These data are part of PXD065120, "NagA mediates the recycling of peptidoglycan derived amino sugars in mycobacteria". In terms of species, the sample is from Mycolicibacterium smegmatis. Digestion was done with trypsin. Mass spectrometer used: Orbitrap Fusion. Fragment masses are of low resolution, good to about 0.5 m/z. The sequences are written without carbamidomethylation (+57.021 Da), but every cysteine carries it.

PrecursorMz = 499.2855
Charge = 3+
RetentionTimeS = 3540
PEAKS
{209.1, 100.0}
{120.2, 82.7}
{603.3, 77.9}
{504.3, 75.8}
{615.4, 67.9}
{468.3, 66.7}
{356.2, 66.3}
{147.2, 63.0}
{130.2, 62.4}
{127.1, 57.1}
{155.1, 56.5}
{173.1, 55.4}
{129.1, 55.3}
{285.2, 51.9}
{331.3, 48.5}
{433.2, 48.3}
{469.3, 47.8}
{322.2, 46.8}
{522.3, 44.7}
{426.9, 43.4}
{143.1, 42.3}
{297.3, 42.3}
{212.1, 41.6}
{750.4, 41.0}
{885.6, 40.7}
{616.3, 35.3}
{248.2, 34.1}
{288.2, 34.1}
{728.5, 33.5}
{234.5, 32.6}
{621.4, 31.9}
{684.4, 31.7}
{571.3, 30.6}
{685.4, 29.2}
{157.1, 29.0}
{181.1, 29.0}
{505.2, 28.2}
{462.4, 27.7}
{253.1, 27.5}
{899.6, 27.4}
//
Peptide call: EAIHAVFLFHAIK
Confidence: 99%
Theoretical neutral mass: 1494.8347 Da | Error: -0.0 ppm | Backbone bonds with an ion: 8 of 12 | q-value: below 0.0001 | Protein's organism: Mycolicibacterium smegmatis | Order taken from the database: A2-A5, A11-I12
Peaks accounted for: y1+ +K = 147.2, y3+ +AI = 331.3, y4+ +H = 468.3, y5+ +F = 615.4, y6+ +L = 728.5, y12++ = 684.4, b5+ = 522.3, b6+ +V = 621.4, y1-H2O+ = 129.1, b5-H2O+ = 504.3, a2+ = 173.1, F immonium = 120.2, b5-H2O+ iso1 = 505.2, y5+ iso1 = 616.3